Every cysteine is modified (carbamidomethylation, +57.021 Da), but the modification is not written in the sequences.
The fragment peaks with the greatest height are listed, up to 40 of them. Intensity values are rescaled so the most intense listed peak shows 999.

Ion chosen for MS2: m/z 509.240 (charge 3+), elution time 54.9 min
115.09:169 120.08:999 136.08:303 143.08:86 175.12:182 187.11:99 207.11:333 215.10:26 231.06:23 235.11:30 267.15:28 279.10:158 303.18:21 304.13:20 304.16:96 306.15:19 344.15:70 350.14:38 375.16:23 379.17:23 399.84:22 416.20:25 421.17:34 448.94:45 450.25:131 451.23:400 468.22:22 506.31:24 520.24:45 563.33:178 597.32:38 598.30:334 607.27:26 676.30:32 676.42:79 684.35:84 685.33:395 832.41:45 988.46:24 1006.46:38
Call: AAYDVSSFSFFQ(+0.98)R
Assignment confidence: 0.90
Modified residues: deamidation on Q12; Calculated monoisotopic mass: 1524.6885 Da; Matched intensity: 82%; Bond coverage: 11 of 12; From protein: Synaptobrevin homolog YKT6 (YKT6, O15498); Organism: Homo sapiens
Peak annotations:
m/z 115.09: a2+
m/z 120.08: F immonium
m/z 136.08: Y immonium
m/z 143.08: b2+
m/z 175.12: y1+
m/z 187.11: internal-VS
m/z 207.11: internal-AY-CO
m/z 215.10: internal-DV
m/z 235.11: internal-AY
m/z 279.10: internal-YD
m/z 304.16: y2+
m/z 306.15: b3+
m/z 350.14: internal-AYD
m/z 421.17: b4+
m/z 451.23: y3+
m/z 520.24: b5+
m/z 598.30: y4+
m/z 607.27: b6+
m/z 676.30: b7-H2O+
m/z 685.33: y5+
m/z 832.41: y6+
m/z 988.46: y8-H2O+
m/z 1006.46: y8+

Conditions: The specimen is from Homo sapiens. For digestion, trypsin was used. Peptides were fragmented with HCD.